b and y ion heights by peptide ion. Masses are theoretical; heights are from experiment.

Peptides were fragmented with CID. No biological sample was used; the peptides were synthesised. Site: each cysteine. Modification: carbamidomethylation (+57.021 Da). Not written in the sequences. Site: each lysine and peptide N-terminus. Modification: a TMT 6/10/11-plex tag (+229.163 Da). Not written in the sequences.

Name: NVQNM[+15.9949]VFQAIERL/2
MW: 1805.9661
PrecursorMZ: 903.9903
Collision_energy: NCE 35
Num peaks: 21
288.203 250 y(2)
344.213 749 b(1)
417.246 250 y(3)
443.282 749 b(2)
530.330 250 y(4)
571.340 749 b(3)
601.367 500 y(5)
685.383 500 b(4)
729.425 500 y(6)
832.418 250 b(5)
838.443 749 b(12)^2
876.494 999 y(7)
931.487 500 b(6)
975.562 500 y(8)
1078.555 250 b(7)
1206.614 250 b(8)
1236.641 250 y(10)
1277.651 250 b(9)
1364.699 500 y(11)
1463.767 250 y(12)
1519.778 250 b(11)

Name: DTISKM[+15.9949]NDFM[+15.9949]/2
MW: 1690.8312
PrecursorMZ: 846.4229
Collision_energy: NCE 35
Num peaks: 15
345.197 120 b(1)
446.245 40 b(2)
502.313 30 b(5)^2
559.329 50 b(3)
575.831 20 b(6)^2
632.852 60 b(7)^2
646.361 30 b(4)
690.366 999 b(8)^2
763.900 380 b(9)^2
1003.619 40 b(5)
1046.485 10 y(6)
1133.517 70 y(7)
1246.601 20 y(8)
1347.649 80 y(9)
1379.724 10 b(8)

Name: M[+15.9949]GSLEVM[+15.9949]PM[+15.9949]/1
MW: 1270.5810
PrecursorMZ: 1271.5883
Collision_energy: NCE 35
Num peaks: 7
521.259 20 b(3)
634.343 70 b(4)
763.386 250 b(5)
862.454 549 b(6)
895.390 20 y(8)
1009.490 999 b(7)
1106.542 40 b(8)

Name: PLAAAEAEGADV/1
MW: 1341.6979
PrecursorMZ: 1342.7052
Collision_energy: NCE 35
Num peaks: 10
440.307 140 b(2)
511.344 280 b(3)
582.381 330 b(4)
653.418 330 b(5)
782.461 729 b(6)
853.498 529 b(7)
982.541 819 b(8)
1039.562 430 b(9)
1110.599 569 b(10)
1225.626 999 b(11)

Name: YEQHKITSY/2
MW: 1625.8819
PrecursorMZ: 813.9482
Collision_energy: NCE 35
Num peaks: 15
393.234 120 b(1)
394.200 20 b(4)^2
522.276 290 b(2)
572.829 999 b(5)^2
617.835 10 y(8)^2
629.371 839 b(6)^2
650.335 230 b(3)
679.895 440 b(7)^2
723.411 250 b(8)^2
787.394 190 b(4)
840.503 220 y(5)
977.562 220 y(6)
1105.620 190 y(7)
1144.651 20 b(5)
1234.663 150 y(8)